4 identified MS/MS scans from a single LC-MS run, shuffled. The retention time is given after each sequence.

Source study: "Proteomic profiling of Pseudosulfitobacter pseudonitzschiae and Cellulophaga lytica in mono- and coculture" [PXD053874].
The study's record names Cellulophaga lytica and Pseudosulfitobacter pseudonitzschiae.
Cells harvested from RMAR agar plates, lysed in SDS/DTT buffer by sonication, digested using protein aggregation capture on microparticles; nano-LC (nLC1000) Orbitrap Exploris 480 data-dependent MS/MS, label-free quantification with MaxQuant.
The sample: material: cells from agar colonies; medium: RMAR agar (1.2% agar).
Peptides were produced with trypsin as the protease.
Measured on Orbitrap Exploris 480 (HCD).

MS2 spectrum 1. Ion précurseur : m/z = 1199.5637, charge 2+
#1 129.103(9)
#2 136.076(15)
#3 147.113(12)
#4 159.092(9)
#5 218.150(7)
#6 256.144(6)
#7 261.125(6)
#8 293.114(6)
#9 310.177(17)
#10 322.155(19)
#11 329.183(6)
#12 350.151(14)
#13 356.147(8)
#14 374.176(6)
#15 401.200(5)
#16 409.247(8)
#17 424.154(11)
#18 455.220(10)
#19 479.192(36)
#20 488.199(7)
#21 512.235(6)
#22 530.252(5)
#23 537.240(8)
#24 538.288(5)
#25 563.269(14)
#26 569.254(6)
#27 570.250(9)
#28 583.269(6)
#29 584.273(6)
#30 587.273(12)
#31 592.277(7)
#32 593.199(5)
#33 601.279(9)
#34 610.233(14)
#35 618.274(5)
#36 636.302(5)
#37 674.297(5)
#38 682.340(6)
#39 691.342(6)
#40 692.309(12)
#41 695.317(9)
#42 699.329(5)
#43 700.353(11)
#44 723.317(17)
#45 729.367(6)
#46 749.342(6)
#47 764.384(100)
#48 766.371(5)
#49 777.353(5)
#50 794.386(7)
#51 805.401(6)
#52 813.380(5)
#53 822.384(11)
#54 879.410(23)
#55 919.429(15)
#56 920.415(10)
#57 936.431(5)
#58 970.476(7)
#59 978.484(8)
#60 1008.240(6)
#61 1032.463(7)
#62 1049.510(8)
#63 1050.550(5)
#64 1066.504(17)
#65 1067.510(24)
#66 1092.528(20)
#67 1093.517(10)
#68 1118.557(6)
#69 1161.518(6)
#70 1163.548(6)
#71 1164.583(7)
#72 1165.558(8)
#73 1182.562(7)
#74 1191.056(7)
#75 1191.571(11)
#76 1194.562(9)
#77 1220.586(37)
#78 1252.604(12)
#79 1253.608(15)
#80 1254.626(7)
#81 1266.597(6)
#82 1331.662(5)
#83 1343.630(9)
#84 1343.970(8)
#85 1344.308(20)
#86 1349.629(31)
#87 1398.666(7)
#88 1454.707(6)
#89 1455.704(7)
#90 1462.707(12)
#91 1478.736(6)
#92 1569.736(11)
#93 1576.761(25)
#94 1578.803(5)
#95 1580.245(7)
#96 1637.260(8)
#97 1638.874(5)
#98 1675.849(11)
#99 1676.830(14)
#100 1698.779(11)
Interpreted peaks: 147.113 y1 +K | 310.177 y2 +Y | 409.247 y3 +V | 538.288 y4 +E | 764.384 y6 +PE | 879.410 y7 +D | 978.484 y8 +V | 1092.528 y9 +N | 1163.548 y10 +A | 1220.586 y11 +G | 1349.629 y12 +E | 1462.707 y13 +L | 1576.761 y14 +N | 1675.849 y15 +V | 350.151 b2 +WY | 479.192 b3 +E | 610.233 b4 +M | 723.317 b5 +L | 822.384 b6 +V | 936.431 b7 +N | 1049.510 b8 +L | 129.103 y1-H2O | 1161.518 b9-NH3 | 322.155 a2 | 1191.056 precursor-NH3 2+ | 293.114 internal-YE | 356.147 internal-PEE | 374.176 internal-EML | 424.154 internal-YEM | 537.240 internal-YEML | 136.076 imm Y | 159.092 imm W
Leading candidate: WYEMLVNLEGANVDPEEVYK (0.90)
Eluted at 44.6 min

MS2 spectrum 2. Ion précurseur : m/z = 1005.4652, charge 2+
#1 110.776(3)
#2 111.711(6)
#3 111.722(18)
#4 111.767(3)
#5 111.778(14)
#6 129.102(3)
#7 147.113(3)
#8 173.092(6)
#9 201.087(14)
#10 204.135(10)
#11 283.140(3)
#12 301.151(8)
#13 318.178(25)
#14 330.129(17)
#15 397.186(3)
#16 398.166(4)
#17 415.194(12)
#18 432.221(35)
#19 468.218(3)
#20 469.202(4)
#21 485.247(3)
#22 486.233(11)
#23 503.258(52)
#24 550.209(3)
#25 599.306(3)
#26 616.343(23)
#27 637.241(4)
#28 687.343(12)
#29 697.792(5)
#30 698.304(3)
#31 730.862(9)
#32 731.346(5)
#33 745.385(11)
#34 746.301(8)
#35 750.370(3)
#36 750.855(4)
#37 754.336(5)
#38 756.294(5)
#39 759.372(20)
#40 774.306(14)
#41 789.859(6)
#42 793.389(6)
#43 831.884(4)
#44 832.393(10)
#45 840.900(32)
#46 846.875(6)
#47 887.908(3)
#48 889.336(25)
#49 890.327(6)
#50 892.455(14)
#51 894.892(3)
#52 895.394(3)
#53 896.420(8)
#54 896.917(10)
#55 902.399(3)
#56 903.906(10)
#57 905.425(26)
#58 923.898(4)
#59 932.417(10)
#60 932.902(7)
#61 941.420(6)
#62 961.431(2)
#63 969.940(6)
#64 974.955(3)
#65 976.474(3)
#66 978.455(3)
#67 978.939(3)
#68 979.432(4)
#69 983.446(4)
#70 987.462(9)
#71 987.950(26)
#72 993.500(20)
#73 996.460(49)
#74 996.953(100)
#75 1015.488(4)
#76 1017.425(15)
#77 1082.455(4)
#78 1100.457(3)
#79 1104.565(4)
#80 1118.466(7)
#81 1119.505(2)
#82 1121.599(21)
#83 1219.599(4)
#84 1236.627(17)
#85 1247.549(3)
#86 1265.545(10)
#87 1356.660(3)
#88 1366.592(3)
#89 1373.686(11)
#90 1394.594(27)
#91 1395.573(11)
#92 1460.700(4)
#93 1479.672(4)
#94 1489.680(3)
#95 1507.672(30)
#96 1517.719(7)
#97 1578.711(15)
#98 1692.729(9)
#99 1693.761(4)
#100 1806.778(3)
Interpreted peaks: 147.113 y1 +K | 204.135 y2 +G | 318.178 y3 +N | 432.221 y4 +N | 503.258 y5 +A | 616.343 y6 +I | 745.385 y7 +E | 892.455 y8 +F | 993.500 y9 +T | 1121.599 y10 +K | 1236.627 y11 +D | 1373.686 y12 +H | 687.343 y12 2+ | 1460.700 y13 +S | 730.862 y13 2+ | 1517.719 y14 +G | 759.372 y14 2+ | 840.900 y15 2+ +Y | 905.425 y16 2+ +E | 969.940 y17 2+ +E | 201.087 b2 +AE | 330.129 b3 +E | 550.209 b5 +YG | 637.241 b6 +S | 774.306 b7 +H | 889.336 b8 +D | 1017.425 b9 +K | 1118.466 b10 +T | 1265.545 b11 +F | 1394.594 b12 +E | 697.792 b12 2+ | 1507.672 b13 +I | 754.336 b13 2+ | 1578.711 b14 +A | 789.859 b14 2+ | 1692.729 b15 +N | 846.875 b15 2+ | 1806.778 b16 +N | 903.906 b16 2+ | 932.417 b17 2+ +G | 129.102 y1-H2O | 301.151 y3-NH3 | 415.194 y4-NH3 | 486.233 y5-NH3 | 599.306 y6-NH3 | 976.474 y9-NH3 | 1104.565 y10-NH3 | 1219.599 y11-NH3 | 1356.660 y12-NH3 | 750.370 y14-H2O 2+ | 750.855 y14-NH3 2+ | 831.884 y15-H2O 2+ | 832.393 y15-NH3 2+ | 896.420 y16-H2O 2+ | 896.917 y16-NH3 2+ | 961.431 y17-NH3 2+ | 756.294 b7-H2O | 1100.457 b10-H2O | 1247.549 b11-H2O | 1489.680 b13-H2O | 894.892 b16-H2O 2+ | 895.394 b16-NH3 2+ | 923.898 b17-NH3 2+ | 173.092 a2 | 1366.592 a12 | 1479.672 a13 | 996.460 precursor-H2O 2+ | 996.953 precursor-NH3 2+ | 468.218 internal-SHDK
Leading candidate: AEEYGSHDKTFEIANNGK (0.99)
Eluted at 16.1 min

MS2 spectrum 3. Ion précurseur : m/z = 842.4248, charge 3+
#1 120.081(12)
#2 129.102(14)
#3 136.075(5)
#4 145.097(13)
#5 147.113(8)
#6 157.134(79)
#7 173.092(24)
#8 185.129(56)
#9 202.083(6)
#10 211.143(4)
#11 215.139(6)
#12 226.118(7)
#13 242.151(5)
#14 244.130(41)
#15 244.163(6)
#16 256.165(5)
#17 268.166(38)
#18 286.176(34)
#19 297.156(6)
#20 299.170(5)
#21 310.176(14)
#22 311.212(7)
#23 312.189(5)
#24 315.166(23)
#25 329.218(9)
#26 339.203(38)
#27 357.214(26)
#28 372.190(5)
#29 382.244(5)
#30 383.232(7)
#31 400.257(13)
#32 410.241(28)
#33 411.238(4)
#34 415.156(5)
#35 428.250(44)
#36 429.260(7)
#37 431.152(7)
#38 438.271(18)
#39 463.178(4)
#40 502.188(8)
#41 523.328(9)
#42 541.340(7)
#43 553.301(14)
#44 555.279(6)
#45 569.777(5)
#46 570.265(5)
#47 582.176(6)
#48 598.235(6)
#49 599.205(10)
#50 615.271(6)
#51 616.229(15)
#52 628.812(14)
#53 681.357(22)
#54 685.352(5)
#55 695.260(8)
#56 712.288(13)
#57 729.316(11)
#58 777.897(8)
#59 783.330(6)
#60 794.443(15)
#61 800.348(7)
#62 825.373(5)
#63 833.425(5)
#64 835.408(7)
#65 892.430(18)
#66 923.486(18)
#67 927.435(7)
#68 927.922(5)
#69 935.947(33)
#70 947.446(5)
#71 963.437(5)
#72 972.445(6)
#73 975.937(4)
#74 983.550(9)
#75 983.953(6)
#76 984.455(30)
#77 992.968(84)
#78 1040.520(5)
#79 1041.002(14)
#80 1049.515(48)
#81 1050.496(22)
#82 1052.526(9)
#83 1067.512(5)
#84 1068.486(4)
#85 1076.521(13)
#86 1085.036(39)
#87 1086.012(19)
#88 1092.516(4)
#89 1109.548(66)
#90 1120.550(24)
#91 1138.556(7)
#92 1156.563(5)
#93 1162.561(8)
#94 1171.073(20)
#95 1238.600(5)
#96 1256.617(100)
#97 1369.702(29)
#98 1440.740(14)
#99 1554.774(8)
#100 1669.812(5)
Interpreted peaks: 147.113 y1 +K | 310.176 y2 +Y | 438.271 y3 +K | 553.301 y4 +D | 681.357 y5 +Q | 794.443 y6 +I | 923.486 y7 +E | 1052.526 y8 +E | 1109.548 y9 +G | 555.279 y9 2+ | 1256.617 y10 +F | 628.812 y10 2+ | 1369.702 y11 +I | 685.352 y11 2+ | 1440.740 y12 +A | 1554.774 y13 +N | 777.897 y13 2+ | 1669.812 y14 +D | 835.408 y14 2+ | 892.430 y15 2+ +N | 935.947 y16 2+ +S | 992.968 y17 2+ +N | 1049.515 y18 2+ +I | 1085.036 y19 2+ +A | 1120.550 y20 2+ +A | 1171.073 y21 2+ +T | 185.129 b2 +AL | 286.176 b3 +T | 357.214 b4 +A | 428.250 b5 +A | 541.340 b6 +I | 1156.563 b12 | 129.102 y1-H2O | 1092.516 y9-NH3 | 1238.600 y10-H2O | 927.435 y16-NH3 2+ | 983.953 y17-H2O 2+ | 984.455 y17-NH3 2+ | 1041.002 y18-NH3 2+ | 1076.521 y19-NH3 2+ | 1162.561 y21-NH3 2+ | 268.166 b3-H2O | 339.203 b4-H2O | 410.241 b5-H2O | 523.328 b6-H2O | 1067.512 b11-H2O | 1138.556 b12-H2O | 157.134 a2 | 329.218 a4 | 400.257 a5 | 145.097 internal-TA-CO | 173.092 internal-TA | 202.083 internal-NS | 215.139 internal-LT | 242.151 internal-IQ | 244.130 internal-DK | 256.165 internal-AAI | 297.156 internal-INS-H2O | 299.170 internal-AIN | 315.166 internal-INS | 372.190 internal-QDK | 415.156 internal-NDNA | 431.152 internal-NSND | 120.081 imm F | 136.075 imm Y
Leading candidate: ALTAAINSNDNAIFGEEIQDKYK (0.99)
Eluted at 31.5 min

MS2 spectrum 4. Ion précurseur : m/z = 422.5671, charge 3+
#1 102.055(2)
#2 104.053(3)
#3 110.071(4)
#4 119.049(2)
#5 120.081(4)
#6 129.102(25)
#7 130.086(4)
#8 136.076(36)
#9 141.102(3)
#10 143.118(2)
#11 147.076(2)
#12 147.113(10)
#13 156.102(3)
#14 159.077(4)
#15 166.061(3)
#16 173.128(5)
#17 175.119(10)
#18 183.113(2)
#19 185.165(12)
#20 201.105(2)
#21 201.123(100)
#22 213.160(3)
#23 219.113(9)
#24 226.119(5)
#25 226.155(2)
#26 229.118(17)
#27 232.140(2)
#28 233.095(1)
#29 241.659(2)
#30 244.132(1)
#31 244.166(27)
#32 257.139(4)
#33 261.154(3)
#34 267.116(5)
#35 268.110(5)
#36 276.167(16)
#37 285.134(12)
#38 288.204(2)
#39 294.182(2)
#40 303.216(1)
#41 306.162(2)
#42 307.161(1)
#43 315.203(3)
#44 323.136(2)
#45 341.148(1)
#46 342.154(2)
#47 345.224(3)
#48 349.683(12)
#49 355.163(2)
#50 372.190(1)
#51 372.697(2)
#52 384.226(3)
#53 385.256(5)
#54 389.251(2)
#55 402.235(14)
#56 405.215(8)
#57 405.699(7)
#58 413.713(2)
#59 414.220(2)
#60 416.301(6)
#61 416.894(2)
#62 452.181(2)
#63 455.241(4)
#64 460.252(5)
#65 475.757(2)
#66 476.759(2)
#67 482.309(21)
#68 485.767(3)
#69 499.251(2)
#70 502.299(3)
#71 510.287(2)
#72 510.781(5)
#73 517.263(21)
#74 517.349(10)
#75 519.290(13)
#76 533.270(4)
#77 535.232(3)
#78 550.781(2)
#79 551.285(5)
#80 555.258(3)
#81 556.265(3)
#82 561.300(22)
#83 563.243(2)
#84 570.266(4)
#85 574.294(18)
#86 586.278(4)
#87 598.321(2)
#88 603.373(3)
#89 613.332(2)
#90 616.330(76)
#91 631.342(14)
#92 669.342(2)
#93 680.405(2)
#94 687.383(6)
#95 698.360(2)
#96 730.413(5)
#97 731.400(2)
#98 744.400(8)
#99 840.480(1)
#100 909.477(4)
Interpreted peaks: 147.113 y1 +K | 303.216 y2 +R | 416.301 y3 +I | 517.349 y4 +T | 680.405 y5 +Y | 909.477 y7 +DN | 455.241 y7 2+ | 519.290 y8 2+ +K | 384.226 y9 3+ +I | 229.118 b2 +DI | 586.278 b5 +KDN | 129.102 y1-H2O | 130.086 y1-NH3 | 510.287 y8-H2O 2+ | 510.781 y8-NH3 2+ | 285.134 b5-NH3 2+ | 551.285 b9-H2O 2+ | 201.123 a2 | 416.894 precursor-NH3 3+ | 136.076 imm Y
Leading candidate: DIKDNYTIRK (0.99)
Likely interfering peptide: TGLNDAVR, charge 2, m/z 423.23; its peaks: 159.077 b2 | 175.119 y1 | 345.224 y3 | 460.252 y4 | 574.294 y5 | 687.383 y6 | 744.400 y7
Eluted at 13.1 min